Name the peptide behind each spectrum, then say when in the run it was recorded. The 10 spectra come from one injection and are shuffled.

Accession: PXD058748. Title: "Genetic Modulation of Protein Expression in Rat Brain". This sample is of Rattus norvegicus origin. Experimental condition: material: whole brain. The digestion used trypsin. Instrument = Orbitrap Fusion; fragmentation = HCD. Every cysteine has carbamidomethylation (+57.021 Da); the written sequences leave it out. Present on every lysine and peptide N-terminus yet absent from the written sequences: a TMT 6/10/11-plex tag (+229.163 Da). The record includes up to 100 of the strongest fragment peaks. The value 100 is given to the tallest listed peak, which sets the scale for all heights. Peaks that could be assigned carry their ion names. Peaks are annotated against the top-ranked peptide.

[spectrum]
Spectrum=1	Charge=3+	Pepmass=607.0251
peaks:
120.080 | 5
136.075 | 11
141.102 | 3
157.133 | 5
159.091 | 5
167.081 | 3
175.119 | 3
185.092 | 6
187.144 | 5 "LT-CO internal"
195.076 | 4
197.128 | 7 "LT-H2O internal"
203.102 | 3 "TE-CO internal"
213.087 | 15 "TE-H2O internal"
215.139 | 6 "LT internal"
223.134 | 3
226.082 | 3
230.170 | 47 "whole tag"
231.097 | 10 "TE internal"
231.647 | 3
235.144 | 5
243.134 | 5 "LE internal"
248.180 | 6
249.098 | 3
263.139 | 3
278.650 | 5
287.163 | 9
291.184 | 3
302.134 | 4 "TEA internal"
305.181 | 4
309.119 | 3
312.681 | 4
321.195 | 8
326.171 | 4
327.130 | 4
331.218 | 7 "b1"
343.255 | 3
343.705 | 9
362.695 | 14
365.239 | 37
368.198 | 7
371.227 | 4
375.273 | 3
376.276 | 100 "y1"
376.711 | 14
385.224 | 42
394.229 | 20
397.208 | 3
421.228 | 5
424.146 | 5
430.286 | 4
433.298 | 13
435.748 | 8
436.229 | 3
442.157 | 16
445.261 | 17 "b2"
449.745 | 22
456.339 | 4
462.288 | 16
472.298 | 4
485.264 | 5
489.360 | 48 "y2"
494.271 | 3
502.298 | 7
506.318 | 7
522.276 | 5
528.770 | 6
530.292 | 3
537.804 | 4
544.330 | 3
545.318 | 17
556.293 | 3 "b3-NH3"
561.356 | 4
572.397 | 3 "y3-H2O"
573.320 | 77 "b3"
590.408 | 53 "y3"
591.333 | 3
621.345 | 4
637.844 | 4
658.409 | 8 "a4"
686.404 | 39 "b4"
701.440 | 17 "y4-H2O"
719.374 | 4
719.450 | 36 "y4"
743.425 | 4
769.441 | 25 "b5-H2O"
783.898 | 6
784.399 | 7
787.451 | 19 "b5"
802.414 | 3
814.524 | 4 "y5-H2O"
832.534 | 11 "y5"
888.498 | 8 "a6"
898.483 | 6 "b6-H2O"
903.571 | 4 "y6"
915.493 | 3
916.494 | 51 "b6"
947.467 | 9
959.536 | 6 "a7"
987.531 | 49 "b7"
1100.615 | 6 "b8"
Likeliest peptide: TNQLTEALETIK
Confidence in the match: firm
Alternative assignments: none in contention
Elution time: 49.5 minutes

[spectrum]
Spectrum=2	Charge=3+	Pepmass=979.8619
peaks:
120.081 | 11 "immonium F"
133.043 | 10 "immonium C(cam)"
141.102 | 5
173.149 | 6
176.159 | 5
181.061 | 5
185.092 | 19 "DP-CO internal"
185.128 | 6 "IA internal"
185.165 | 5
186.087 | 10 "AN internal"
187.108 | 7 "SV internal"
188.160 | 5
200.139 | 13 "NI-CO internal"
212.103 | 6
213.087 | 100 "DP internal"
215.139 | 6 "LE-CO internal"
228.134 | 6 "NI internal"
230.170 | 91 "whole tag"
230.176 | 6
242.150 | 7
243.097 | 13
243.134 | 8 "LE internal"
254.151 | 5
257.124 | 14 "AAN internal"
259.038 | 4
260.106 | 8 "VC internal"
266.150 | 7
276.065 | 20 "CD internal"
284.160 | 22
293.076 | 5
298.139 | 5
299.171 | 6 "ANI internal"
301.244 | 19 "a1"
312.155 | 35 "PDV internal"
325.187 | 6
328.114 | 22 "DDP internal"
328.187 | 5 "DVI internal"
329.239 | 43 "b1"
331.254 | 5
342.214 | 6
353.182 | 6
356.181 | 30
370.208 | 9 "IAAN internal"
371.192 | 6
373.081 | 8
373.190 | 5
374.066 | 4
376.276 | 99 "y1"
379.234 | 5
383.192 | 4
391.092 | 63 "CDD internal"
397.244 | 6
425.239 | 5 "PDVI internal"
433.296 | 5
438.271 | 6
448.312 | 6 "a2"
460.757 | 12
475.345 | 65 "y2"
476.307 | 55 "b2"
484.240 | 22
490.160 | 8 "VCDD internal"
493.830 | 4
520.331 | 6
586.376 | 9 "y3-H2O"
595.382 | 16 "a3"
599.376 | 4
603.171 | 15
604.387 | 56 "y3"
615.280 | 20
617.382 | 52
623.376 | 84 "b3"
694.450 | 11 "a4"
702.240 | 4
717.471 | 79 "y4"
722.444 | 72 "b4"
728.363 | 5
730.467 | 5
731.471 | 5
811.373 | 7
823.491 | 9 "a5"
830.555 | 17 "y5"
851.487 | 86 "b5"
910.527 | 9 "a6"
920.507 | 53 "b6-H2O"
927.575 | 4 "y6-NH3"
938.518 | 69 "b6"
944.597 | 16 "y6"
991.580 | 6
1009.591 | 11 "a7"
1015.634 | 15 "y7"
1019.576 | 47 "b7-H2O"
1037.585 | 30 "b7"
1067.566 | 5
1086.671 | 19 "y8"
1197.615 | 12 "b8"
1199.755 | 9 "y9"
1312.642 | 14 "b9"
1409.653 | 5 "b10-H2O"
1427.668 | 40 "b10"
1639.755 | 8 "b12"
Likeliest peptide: VFFVESVCDDPDVIAANILEVK
Confidence in the match: firm
Alternative assignments: none in contention
Elution time: 64.5 minutes

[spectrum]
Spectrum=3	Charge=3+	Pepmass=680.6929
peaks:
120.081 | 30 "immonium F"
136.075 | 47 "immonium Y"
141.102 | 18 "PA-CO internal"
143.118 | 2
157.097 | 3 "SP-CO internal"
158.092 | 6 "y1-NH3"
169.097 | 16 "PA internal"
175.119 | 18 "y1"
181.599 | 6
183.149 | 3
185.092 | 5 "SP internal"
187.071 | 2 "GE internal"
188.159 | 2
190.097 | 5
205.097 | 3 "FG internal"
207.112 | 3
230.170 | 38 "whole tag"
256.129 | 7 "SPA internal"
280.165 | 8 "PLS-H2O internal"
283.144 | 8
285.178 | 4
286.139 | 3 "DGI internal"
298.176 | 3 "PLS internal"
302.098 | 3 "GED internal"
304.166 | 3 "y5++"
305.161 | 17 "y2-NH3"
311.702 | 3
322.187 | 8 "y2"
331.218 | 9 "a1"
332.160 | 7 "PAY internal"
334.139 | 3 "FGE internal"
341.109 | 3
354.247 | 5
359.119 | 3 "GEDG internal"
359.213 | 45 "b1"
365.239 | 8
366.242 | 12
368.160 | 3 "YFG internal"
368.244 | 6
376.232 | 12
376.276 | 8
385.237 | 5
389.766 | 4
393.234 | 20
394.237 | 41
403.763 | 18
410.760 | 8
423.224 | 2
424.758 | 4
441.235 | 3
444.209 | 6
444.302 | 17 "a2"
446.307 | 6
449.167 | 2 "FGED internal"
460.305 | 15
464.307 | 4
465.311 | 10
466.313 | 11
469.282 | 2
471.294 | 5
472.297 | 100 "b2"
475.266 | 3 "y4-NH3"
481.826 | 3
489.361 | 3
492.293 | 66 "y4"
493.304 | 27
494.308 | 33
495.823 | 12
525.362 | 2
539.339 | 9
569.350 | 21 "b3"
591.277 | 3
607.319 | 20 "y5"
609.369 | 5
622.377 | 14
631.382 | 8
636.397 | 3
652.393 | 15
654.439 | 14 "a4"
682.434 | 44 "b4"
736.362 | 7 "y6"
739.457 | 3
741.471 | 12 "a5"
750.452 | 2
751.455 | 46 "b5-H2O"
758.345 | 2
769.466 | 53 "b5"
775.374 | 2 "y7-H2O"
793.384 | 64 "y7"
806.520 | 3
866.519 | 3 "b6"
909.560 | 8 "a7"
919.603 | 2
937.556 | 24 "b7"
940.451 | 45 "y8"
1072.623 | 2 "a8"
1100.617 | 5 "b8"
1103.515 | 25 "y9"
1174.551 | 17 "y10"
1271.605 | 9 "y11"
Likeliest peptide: ELPLSPAYFGEDGIFR
Confidence in the match: firm
Alternative assignments: none in contention
Elution time: 59.3 minutes

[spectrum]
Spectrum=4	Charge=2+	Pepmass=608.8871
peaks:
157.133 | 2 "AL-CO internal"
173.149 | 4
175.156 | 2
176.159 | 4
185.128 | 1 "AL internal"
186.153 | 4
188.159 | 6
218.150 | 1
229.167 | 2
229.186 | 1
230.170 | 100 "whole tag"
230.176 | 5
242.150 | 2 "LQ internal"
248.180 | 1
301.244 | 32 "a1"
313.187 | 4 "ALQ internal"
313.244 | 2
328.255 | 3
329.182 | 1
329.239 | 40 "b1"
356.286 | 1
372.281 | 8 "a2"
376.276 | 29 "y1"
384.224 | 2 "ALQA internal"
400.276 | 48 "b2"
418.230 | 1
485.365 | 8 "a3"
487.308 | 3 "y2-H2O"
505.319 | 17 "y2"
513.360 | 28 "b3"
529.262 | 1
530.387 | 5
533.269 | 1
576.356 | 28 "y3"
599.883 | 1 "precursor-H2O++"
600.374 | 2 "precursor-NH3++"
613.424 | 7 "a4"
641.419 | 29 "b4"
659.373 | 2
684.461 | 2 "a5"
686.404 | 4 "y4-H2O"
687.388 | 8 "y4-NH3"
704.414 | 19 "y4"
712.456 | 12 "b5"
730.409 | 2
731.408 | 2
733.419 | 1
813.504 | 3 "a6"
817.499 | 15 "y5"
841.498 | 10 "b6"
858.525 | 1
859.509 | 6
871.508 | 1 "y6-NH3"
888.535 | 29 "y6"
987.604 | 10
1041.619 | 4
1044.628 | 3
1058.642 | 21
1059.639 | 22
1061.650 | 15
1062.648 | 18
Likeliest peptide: VALQAEK
Confidence in the match: firm
Alternative assignments: none in contention
Elution time: 23.2 minutes

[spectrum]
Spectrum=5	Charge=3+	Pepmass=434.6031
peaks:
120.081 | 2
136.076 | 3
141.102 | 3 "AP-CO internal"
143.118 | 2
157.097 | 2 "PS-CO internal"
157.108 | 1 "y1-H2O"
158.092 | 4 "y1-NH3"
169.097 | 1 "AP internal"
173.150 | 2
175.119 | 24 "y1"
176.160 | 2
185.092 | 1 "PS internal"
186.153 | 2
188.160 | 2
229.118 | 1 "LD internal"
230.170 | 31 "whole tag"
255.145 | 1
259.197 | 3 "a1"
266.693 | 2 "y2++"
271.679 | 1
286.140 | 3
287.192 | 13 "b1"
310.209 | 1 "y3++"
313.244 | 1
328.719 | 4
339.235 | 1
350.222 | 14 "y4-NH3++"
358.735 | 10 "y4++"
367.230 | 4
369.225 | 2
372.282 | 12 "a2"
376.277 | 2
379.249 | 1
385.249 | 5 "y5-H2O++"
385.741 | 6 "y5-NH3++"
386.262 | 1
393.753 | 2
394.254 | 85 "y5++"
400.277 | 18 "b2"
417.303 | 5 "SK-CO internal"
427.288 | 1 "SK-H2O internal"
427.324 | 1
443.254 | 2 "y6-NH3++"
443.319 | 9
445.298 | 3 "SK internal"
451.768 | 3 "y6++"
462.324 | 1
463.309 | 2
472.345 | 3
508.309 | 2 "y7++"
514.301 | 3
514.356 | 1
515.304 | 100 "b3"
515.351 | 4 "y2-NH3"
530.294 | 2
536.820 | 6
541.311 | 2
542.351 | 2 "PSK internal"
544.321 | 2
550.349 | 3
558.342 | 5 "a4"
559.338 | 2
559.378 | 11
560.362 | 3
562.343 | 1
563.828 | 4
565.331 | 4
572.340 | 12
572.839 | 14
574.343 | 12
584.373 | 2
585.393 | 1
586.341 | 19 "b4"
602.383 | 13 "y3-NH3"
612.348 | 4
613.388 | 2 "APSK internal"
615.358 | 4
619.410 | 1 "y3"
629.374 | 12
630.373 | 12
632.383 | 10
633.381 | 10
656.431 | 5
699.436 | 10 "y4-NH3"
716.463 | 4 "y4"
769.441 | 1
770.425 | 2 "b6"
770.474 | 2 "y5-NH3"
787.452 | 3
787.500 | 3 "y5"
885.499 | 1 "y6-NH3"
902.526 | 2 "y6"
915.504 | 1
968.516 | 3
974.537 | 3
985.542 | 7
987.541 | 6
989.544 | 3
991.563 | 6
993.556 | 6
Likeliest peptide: GLDAPSKR
Confidence in the match: firm
Alternative assignments: none in contention
Elution time: 15.0 minutes

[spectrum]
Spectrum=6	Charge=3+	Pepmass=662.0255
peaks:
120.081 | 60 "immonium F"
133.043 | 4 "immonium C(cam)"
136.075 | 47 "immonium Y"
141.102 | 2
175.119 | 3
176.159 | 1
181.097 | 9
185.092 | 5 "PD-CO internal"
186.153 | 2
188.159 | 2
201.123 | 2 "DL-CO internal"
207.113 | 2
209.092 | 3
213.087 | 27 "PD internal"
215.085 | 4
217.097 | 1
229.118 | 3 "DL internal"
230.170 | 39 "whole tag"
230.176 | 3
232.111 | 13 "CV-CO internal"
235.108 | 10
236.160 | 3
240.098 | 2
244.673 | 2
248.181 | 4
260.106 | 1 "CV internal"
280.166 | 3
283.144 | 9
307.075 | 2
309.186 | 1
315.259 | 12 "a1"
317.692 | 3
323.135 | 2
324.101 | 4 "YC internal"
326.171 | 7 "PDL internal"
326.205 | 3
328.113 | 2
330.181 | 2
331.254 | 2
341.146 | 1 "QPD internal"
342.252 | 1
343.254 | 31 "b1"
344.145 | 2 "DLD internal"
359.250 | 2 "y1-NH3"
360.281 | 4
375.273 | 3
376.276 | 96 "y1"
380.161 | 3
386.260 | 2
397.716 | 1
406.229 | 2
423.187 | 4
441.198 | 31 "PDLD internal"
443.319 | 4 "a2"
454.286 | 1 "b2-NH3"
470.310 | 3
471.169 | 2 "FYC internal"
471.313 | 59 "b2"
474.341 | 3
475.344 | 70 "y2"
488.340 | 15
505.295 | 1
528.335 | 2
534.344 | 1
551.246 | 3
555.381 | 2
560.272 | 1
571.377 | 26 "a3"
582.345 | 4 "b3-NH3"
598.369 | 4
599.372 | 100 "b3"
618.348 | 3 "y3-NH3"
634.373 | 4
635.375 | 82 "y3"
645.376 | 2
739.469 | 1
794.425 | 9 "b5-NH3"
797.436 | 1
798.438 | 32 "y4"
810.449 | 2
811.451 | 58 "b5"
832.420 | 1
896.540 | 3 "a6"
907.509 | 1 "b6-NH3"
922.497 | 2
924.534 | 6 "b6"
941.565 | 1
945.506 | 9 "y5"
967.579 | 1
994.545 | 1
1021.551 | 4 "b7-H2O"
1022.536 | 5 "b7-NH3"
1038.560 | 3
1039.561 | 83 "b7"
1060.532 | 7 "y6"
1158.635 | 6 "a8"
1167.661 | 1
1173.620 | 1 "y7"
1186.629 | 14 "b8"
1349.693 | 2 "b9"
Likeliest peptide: IQQPDLDFYCVK
Confidence in the match: firm
Alternative assignments: none in contention
Elution time: 46.8 minutes

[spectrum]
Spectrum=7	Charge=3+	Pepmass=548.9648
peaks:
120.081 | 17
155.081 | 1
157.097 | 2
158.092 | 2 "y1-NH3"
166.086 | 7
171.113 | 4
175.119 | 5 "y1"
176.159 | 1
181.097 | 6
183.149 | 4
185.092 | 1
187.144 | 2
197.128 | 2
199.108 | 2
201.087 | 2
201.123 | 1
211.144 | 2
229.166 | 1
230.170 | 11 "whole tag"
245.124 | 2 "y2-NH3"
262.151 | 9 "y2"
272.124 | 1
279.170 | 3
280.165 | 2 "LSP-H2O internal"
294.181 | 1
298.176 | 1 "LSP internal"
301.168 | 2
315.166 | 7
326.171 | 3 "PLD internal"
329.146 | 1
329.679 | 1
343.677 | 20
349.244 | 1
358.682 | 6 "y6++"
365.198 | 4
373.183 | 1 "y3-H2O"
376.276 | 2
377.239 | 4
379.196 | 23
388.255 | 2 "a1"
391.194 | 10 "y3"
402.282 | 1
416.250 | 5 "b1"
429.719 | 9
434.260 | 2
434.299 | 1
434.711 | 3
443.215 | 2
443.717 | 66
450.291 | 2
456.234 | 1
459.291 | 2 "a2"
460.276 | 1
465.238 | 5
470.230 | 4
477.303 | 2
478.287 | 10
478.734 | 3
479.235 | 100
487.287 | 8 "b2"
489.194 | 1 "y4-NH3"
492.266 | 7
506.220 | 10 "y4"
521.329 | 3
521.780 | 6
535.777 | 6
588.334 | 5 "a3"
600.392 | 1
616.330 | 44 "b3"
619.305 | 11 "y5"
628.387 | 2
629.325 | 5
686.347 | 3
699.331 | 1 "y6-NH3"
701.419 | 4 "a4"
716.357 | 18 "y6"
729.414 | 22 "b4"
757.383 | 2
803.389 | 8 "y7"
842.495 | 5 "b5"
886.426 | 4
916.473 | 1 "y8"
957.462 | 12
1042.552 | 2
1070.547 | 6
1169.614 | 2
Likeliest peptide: WAELLSPLDESR
Confidence in the match: firm
Alternative assignments: none in contention
Elution time: 56.3 minutes

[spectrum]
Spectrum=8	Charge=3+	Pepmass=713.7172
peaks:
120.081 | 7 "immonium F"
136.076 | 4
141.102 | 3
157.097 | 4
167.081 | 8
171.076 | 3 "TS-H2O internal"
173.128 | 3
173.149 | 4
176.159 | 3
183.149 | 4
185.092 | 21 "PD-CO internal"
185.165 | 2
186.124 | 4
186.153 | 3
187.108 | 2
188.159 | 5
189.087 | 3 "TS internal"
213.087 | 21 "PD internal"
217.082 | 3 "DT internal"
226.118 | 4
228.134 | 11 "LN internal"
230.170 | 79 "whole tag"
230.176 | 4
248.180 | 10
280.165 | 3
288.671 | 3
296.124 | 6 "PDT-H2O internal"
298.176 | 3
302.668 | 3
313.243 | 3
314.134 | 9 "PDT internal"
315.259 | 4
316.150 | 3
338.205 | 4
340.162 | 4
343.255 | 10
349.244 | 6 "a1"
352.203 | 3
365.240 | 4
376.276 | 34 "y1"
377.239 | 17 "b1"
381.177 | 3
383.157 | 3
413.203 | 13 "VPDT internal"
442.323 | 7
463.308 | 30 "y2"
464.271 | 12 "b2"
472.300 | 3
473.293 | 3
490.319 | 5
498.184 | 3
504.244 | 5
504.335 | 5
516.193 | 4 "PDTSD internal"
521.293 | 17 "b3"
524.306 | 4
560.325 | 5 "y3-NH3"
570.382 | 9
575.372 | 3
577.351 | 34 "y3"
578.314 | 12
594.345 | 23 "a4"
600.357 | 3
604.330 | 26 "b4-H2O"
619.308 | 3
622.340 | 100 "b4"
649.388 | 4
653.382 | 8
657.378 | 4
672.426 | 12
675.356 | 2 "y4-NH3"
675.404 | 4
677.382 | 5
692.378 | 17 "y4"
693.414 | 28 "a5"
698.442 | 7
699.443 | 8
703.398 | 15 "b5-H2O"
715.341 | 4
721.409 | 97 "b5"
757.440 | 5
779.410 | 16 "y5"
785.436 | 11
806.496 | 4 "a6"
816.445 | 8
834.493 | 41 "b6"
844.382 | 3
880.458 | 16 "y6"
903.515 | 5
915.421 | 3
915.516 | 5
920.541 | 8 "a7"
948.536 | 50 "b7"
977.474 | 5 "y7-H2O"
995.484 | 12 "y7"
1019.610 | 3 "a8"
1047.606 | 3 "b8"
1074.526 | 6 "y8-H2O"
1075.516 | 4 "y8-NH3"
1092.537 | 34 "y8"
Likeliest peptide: FSGTVLNVPDTSDNSK
Confidence in the match: firm
Alternative assignments: none in contention
Elution time: 39.7 minutes

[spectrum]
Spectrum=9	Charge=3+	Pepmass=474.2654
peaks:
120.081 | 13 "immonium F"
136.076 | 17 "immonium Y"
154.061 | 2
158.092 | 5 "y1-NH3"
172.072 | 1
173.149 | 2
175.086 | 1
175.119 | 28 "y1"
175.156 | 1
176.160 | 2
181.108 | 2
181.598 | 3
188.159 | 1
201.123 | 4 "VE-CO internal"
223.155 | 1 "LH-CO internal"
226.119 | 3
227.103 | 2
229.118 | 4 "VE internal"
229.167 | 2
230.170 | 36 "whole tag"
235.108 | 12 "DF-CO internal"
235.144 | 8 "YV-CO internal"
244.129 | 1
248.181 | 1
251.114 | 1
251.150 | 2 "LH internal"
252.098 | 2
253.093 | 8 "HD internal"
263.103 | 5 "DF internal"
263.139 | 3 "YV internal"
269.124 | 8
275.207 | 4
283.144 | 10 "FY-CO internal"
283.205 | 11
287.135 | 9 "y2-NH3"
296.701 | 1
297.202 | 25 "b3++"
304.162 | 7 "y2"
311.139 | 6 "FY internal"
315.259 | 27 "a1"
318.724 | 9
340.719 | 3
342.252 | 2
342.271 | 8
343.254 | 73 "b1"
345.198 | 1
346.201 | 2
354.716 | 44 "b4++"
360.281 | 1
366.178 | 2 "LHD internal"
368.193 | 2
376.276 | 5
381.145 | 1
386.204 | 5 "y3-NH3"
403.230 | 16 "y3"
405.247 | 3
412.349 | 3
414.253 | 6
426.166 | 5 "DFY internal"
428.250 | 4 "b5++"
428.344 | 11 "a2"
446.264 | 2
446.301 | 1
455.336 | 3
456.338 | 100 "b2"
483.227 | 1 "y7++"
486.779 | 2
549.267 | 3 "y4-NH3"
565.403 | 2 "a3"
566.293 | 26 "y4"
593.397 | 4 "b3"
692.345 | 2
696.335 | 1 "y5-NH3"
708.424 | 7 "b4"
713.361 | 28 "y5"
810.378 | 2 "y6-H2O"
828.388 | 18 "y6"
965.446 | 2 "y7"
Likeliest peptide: ILHDFYVER
Confidence in the match: firm
Alternative assignments: none in contention
Elution time: 35.9 minutes

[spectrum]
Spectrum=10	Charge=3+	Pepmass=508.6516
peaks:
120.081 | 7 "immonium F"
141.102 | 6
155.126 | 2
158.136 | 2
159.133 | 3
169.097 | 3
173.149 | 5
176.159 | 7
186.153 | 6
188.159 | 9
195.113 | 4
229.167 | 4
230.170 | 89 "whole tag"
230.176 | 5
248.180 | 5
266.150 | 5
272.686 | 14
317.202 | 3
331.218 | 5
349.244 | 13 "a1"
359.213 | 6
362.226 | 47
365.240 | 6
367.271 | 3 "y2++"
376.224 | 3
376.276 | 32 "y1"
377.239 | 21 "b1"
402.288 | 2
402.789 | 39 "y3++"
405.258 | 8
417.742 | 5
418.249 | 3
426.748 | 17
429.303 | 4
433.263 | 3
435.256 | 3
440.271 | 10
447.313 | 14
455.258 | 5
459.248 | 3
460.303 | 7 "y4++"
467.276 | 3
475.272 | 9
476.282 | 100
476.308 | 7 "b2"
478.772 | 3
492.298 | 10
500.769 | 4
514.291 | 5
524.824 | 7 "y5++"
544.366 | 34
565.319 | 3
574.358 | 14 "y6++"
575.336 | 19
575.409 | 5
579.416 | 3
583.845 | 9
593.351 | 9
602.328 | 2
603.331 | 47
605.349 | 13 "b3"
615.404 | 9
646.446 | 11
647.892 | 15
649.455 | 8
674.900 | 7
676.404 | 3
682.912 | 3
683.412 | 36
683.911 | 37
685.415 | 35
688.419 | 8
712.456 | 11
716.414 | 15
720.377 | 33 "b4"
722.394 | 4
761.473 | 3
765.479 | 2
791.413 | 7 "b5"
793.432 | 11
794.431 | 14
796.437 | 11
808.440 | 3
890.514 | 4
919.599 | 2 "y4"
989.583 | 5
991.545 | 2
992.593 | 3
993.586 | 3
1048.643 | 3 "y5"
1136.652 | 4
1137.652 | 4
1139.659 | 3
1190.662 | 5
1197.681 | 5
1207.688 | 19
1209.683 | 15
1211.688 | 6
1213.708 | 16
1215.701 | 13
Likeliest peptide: FVEDAKK
Confidence in the match: firm
Alternative assignments: none in contention
Elution time: 22.6 minutes